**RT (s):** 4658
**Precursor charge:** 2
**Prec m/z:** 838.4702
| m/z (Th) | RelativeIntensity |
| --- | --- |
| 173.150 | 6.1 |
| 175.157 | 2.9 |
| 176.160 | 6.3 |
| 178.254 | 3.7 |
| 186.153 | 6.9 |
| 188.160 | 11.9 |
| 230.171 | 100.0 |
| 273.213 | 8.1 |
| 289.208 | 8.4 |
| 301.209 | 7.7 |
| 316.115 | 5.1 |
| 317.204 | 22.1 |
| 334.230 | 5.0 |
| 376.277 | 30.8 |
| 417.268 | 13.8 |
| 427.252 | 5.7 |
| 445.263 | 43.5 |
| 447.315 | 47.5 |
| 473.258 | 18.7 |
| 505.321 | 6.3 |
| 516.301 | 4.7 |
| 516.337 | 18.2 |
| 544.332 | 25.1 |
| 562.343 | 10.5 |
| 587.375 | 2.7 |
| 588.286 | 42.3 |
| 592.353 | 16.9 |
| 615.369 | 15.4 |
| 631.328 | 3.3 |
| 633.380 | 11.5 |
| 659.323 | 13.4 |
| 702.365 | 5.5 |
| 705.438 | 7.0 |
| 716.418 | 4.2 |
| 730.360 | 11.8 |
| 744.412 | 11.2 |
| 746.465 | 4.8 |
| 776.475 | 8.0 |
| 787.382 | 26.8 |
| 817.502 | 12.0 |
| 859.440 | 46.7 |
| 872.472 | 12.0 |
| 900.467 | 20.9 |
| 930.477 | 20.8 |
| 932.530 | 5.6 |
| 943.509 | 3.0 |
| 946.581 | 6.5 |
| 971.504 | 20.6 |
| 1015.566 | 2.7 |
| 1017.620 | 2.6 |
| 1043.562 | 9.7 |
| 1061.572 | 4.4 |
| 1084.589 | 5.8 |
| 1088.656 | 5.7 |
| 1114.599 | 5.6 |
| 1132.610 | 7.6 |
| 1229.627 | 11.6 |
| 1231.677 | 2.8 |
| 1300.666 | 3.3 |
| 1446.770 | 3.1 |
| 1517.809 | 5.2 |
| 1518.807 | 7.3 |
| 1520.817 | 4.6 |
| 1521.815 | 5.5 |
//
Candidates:
- (tmt)-AGDDAAGLAISEK(tmt) - near certain, 99%
Chemical formula: C66[13C]8H124N16[15N]2O25 | Error: +3.8 ppm | Explained intensity: 51% | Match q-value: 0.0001 | Measured neutral mass: 1674.926 Da
Matched peaks: y(1) 376.277; y(2) 505.321; y(3) 592.353; y(4) 705.438; y(5) 776.475; y(7) 946.581; y(8) 1017.620; y(9) 1088.656; b(1) 301.209; b(3) 473.258; b(4) 588.286; b(5) 659.323; b(6) 730.360; b(7) 787.382; b(8) 900.467; b(9) 971.504; b(10) 1084.589; b(12) 1300.666; a(1) 273.213; a(3) 445.263; a(5) 631.328; a(6) 702.365; a(8) 872.472; a(9) 943.509; whole tag 230.171
Likely also present: (tmt)-SQVAEDALADAK(tmt), charge 2, m/z 838.47; its peaks: y(2) 447.315; b(3) 544.332; y(3) 562.343; b(4) 615.369; y(4) 633.380; b(5) 744.412; y(5) 746.465; y(6) 817.502; b(6) 859.440; b(7) 930.477; y(7) 932.530; b(8) 1043.562; y(8) 1061.572; b(9) 1114.599; y(9) 1132.610; b(10) 1229.627; y(10) 1231.677

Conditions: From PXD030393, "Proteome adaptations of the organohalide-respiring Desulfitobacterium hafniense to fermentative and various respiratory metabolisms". The sample material stems from Desulfitobacterium hafniense DCB-2. Conditions of this sample: strain: DCB-2; material: cells; extract: OFF-Gel peptide fraction; fraction: 01. Peptides were generated by digestion with trypsin. Recorded with HCD fragmentation (instrument: Orbitrap Fusion Lumos).